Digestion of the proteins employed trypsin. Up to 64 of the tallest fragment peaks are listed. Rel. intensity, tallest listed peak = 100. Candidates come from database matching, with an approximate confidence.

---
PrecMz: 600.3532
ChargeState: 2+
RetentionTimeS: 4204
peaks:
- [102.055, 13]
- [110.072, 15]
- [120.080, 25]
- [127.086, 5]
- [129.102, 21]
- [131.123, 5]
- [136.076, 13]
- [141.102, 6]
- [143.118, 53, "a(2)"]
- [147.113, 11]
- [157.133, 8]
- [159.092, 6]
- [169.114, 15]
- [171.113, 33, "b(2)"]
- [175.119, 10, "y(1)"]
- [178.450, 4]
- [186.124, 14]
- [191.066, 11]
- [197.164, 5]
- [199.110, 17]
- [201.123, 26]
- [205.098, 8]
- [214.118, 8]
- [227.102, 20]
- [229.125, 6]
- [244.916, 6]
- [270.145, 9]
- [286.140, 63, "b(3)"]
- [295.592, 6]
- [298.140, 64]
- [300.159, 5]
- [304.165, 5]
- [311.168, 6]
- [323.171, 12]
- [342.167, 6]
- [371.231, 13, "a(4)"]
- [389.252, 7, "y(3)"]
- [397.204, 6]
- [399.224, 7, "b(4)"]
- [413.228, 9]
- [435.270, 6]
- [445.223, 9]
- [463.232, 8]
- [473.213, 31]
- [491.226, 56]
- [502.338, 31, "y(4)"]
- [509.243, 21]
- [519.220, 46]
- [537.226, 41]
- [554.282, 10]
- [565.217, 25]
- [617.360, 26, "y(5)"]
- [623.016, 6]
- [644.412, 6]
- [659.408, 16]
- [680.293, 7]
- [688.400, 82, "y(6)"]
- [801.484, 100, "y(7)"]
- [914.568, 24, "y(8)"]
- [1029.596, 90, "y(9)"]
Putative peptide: AVDILADILTR [0.99]
Theoretical neutral mass: 1198.6921 Da; Matched intensity: 44%; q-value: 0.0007; Order not shown by the fragments: A1-V2, L9-T10